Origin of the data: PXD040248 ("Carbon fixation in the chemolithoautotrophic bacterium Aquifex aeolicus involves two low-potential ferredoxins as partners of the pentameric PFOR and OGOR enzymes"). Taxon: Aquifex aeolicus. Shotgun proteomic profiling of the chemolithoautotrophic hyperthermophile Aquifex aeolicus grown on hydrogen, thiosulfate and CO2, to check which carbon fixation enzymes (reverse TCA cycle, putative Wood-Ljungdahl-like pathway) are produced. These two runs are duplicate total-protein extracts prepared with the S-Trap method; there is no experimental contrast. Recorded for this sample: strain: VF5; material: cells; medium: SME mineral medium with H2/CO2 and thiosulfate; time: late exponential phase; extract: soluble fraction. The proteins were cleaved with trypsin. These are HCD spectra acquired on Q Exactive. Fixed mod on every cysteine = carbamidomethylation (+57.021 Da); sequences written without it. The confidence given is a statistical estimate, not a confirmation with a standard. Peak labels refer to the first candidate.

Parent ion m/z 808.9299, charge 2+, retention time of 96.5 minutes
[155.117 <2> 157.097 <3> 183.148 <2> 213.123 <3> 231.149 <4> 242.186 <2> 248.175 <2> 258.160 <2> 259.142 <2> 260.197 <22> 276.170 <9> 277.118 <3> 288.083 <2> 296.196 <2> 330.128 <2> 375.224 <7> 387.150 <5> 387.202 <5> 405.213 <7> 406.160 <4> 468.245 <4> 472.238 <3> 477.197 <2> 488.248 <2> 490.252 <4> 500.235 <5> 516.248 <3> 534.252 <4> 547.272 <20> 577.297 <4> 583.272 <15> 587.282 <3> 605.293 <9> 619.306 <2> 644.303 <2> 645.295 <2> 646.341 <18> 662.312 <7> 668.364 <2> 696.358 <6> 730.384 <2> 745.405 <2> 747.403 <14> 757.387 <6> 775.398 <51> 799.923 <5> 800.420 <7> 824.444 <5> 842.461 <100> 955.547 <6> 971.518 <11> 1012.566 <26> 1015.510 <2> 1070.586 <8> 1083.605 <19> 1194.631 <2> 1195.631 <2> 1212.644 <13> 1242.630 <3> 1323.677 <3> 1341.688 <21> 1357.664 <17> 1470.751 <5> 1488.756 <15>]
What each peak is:
- y2 +IK, 260.197
- y3 +D, 375.224
- y4 +D, 490.252
- y5 +G, 547.272
- y6 +V, 646.341
- y7 +V, 745.405
- y8 +P, 842.461
- y9 +I, 955.547
- y10 +G, 1012.566
- y11 +A, 1083.605
- y12 +E, 1212.644
- y13 +E, 1341.688
- y14 +F, 1488.756
- b2 +KF, 276.170
- b3 +E, 405.213
- b4 +E, 534.252
- b5 +A, 605.293
- b6 +G, 662.312
- b7 +I, 775.398
- b9 +PV, 971.518
- b10 +V, 1070.586
- b12 +GD, 1242.630
- b13 +D, 1357.664
- b14 +I, 1470.751
- y2-H2O, 242.186
- y4-H2O, 472.238
- y8-H2O, 824.444
- y12-H2O, 1194.631
- y12-NH3, 1195.631
- y13-H2O, 1323.677
- b2-H2O, 258.160
- b2-NH3, 259.142
- b3-H2O, 387.202
- b4-H2O, 516.248
- b5-H2O, 587.282
- b6-H2O, 644.303
- b7-H2O, 757.387
- a2, 248.175
- a5, 577.297
- a7, 747.403
- parent-H2O²⁺, 799.923
- parent-NH3²⁺, 800.420
- int VG, 157.097
- int FE, 277.118
- int GDD, 288.083
- int PVV, 296.196
- int EEA, 330.128
- int EEAG, 387.150
- int FEE, 406.160
- int PVVGD, 468.245
- int FEEA, 477.197
- int PVVGDD, 583.272
Possible peptides:
#1 KFEEAGIPVVGDDIK 99%
Formula: C73H117N17O24
Theoretical neutral mass: 1615.8457 Da
Error: -0.3 ppm
Backbone bonds with an ion: 14 of 14
From protein: Myo-inositol-1-phosphate synthase GAPDH-like domain-containing protein (aq_1763, O67641)
Organism: Aquifex aeolicus
Measured neutral mass: 1615.845 Da